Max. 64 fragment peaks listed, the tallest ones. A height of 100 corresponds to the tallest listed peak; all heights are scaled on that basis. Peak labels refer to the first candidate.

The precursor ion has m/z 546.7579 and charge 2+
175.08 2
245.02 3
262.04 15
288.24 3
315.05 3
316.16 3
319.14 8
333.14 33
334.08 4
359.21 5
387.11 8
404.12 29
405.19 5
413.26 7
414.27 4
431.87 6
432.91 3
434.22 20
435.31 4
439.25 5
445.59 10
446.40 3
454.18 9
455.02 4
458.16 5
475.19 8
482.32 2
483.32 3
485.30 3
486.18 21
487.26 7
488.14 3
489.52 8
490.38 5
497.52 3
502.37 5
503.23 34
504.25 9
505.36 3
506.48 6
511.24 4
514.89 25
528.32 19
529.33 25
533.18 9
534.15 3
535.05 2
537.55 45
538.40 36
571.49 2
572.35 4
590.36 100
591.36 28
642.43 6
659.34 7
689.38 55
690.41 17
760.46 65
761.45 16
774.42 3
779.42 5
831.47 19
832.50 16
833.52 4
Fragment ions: 175.08 is y1, 319.14 is y3, 434.22 is y4, 533.18 is y5, 590.36 is y6, 689.38 is y7, 760.46 is y8, 333.14 is b3, 404.12 is b4, 503.23 is b5, 659.34 is b7, 774.42 is b8, 572.35 is y6-H2O, 315.05 is b3-H2O, 316.16 is b3-NH3, 387.11 is b4-NH3, 485.30 is b5-H2O, 486.18 is b5-NH3, 262.04 is b2 or y2, 831.47 is y9 or b9, 537.55 is precursor-H2O++, 405.19 is b4 13C, 435.31 is y4 13C, 487.26 is b5-NH3 13C, 504.25 is b5 13C, 534.15 is y5 13C, 591.36 is y6 13C, 690.41 is y7 13C, 761.45 is y8 13C
Potential peptides:
* M(ox)NAAVGVDGSR | 0.99
Modified residues: oxidation on M1
Calculated mass: 1091.5030 Da
Bonds covered: 7 of 10

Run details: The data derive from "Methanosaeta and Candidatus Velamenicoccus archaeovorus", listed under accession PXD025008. Sample conditions: run type: fraction series; organism: Methanosaeta and Candidatus Velamenicoccus archaeovorus (enrichment culture); material: cells; medium: methanogenic medium with limonene as carbon source; fraction: gel slice 02. Proteins were proteolysed with trypsin. Peptides were fragmented with CID and the spectra were recorded on LTQ Orbitrap Velos. The fragment scans are low resolution (about ±0.5 m/z).